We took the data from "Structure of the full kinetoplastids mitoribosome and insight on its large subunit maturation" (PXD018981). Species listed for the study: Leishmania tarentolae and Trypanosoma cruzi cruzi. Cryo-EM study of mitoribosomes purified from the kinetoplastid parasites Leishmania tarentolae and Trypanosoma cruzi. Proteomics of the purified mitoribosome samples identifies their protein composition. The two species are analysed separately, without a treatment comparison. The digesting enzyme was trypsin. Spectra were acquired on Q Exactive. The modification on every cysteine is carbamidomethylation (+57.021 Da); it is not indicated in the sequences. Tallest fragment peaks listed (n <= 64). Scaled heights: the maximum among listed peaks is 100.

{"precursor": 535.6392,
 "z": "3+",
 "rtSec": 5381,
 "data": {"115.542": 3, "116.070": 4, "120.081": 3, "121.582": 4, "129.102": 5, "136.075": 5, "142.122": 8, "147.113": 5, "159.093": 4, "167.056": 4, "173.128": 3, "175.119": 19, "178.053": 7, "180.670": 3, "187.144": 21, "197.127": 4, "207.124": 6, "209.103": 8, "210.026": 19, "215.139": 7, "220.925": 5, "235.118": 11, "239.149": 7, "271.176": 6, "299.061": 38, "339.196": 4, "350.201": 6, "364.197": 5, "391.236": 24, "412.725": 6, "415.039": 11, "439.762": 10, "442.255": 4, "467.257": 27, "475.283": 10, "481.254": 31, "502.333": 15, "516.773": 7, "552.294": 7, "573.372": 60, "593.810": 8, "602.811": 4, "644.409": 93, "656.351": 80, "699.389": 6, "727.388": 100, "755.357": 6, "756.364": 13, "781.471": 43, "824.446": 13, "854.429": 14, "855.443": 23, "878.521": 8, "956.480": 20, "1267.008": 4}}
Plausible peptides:
* VRWVDAPHAATILR: 99%
Modified residues: none
Molecular formula: C73H117N23O18
Monoisotopic mass: 1603.8947 Da
Matched intensity: 72%
Bond coverage: 9 of 13
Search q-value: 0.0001
Order not shown by the fragments: V1-W3, V4-D5
Fragment annotation: 175.119 is y1, 502.333 is y4, 573.372 is y5, 644.409 is y6, 781.471 is y7, 391.236 is y7^2, 878.521 is y8, 439.762 is y8^2, 475.283 is y9^2, 442.255 is b3, 656.351 is b5, 727.388 is b6, 364.197 is b6^2, 824.446 is b7, 412.725 is b7^2, 481.254 is b8^2, 516.773 is b9^2, 552.294 is b10^2, 602.811 is b11^2, 271.176 is y2-NH3, 239.149 is b2-NH3, 120.081 is b2-NH3^2, 593.810 is b11-H2O^2, 699.389 is a6, 187.144 is internal TI-CO, 197.127 is internal TI-H2O, 207.124 is internal PH-CO, 209.103 is internal HA, 215.139 is internal TI, 235.118 is internal PH, 159.093 is immonium W